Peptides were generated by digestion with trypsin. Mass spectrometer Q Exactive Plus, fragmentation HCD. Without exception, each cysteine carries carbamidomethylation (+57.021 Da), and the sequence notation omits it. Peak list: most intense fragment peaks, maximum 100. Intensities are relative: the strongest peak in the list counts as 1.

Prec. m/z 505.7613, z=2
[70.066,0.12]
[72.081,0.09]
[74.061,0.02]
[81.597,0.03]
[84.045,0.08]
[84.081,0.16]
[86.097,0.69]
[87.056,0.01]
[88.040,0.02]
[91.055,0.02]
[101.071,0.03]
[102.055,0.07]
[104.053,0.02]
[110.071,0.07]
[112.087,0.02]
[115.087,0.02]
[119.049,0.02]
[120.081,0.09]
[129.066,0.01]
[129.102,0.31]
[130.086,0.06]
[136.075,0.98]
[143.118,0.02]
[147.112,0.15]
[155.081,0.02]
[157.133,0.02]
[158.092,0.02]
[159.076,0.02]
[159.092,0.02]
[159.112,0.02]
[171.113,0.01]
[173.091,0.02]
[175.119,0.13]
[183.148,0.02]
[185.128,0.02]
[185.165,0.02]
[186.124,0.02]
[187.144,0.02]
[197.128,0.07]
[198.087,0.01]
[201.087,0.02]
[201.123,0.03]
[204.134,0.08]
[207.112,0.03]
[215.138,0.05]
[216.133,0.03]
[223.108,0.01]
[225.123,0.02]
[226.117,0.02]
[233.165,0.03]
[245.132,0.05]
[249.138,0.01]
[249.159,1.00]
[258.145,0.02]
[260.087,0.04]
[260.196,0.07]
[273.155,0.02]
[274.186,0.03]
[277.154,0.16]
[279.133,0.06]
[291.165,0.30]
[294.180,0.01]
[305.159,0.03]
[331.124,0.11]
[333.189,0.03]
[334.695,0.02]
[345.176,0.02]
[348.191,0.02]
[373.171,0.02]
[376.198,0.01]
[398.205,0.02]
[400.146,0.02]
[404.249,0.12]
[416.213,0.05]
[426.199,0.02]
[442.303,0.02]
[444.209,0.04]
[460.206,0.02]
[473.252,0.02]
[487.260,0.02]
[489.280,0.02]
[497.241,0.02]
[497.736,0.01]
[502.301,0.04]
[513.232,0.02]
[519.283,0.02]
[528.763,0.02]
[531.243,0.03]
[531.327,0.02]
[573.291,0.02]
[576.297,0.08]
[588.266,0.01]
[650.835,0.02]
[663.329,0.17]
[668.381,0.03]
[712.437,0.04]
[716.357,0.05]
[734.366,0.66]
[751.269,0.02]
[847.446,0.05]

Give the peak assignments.
  147.112 y1 +K
  204.134 y2 +G
  291.165 y3 +S
  404.249 y4 +I
  576.297 y6 +GD
  663.329 y7 +S
  734.366 y8 +A
  847.446 y9 +I
  277.154 b2 +YI
  348.191 b3 +A
  129.102 y1-H2O
  130.086 y1-NH3
  186.124 y2-H2O
  273.155 y3-H2O
  716.357 y8-H2O
  249.159 a2
  157.133 internal-IA-CO
  159.076 internal-AS
  185.128 internal-IA
  201.123 internal-IS
  258.145 internal-ISG
  260.087 internal-SGD
  331.124 internal-ASGD
  373.171 internal-SGDI
  84.081 imm. K-NH3
  86.097 imm. L/I
  88.040 imm. D
  136.075 imm. Y

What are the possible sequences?
YIASGDISGK 99%

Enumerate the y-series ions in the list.
y1, y2, y3, y4, y6, y7, y8 and y9.

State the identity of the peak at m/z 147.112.
That peak, m/z 147.112, is y1: the last residue (K), charge 1+.

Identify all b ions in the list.
b2 and b3.